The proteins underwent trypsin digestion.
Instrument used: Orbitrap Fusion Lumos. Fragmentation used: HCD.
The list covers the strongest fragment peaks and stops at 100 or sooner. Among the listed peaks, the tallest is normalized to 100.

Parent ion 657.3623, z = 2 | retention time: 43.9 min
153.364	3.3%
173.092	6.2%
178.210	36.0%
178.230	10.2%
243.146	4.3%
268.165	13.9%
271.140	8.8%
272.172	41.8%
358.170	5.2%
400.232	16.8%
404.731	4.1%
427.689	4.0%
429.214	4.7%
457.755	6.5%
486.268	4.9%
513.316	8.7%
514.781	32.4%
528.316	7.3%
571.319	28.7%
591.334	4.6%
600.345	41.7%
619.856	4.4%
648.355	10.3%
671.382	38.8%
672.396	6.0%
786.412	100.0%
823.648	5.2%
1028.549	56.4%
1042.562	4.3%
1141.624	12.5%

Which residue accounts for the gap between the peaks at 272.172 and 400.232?
The spacing comes out at 128.060. That corresponds to glutamine (Q), residue mass 128.059.

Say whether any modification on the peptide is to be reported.
Yes, the peptide bears a diglycine remnant of ubiquitin on K4.

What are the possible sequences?
ATIK[+114.0429]DASLQPR [confident, 99%]

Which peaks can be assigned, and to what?
- y2+, 272.172
- y3+, 400.232
- y4+, 513.316
- y5+, 600.345
- y6+, 671.382
- y7+, 786.412
- y8+, 1028.549
- y8++, 514.781
- y9+, 1141.624
- y9++, 571.319
- b2+, 173.092
- b4+, 528.316
- b8++, 457.755
- b9+, 1042.562
- b3-H2O+, 268.165
- precursor-H2O++, 648.355
- internal K[+114.0429]D, 358.170

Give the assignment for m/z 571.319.
m/z: 571.319 | Ion: y9++ | Description: the last 9 residues (IKDASLQPR), charge 2+

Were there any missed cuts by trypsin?
The peptide contains none.

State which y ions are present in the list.
y2, y3, y4, y5, y6, y7, y8 and y9.